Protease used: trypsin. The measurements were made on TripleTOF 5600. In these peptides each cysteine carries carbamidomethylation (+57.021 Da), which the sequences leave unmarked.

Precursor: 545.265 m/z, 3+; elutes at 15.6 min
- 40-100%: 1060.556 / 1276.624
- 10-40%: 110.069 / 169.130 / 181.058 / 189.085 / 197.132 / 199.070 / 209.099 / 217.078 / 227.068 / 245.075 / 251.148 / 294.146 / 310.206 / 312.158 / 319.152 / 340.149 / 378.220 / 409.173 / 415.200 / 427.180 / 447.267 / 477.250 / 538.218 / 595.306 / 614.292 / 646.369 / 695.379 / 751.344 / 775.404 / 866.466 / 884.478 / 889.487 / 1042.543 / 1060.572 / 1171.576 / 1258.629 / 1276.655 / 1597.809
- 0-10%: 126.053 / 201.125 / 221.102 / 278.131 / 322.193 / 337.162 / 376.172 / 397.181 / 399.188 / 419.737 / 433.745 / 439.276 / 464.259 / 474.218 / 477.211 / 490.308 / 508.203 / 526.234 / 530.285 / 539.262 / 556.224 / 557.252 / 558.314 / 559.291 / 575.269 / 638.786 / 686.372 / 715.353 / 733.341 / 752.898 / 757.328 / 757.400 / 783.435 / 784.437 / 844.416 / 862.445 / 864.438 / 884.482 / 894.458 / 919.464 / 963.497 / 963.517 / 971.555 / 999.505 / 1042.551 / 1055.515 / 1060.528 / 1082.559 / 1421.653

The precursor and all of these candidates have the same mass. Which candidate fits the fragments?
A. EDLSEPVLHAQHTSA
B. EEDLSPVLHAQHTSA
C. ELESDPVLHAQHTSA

EDLSEPVLHAQHTSA, choice A. Per candidate, the matched b and y ions number 13 for A, 9 for B and 9 for C.

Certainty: confident
Annotated peaks:
278.131 → y3 +TSA
415.200 → y4 +H
614.292 → y6 +AQ
751.344 → y7 +H
376.172 → y7 2+
864.438 → y8 +L
963.497 → y9 +V
1060.556 → y10 +P
595.306 → y11 2+ +E
1276.624 → y12 +S
695.379 → y13 2+ +L
752.898 → y14 2+ +D
245.075 → b2 +ED
397.181 → y4-H2O
526.234 → y5-NH3
733.341 → y7-H2O
1042.543 → y10-H2O
1171.576 → y11-H2O
1258.629 → y12-H2O
686.372 → y13-H2O 2+
227.068 → b2-H2O
340.149 → b3-H2O
427.180 → b4-H2O
556.224 → b5-H2O
217.078 → a2
539.262 → prec-H2O 3+
169.130 → int PV-CO
189.085 → int TS
197.132 → int PV
201.125 → int LS
251.148 → int LH
322.193 → int LHA
337.162 → int HAQ
447.267 → int PVLH
474.218 → int HAQH
646.369 → int PVLHAQ
110.069 → immonium H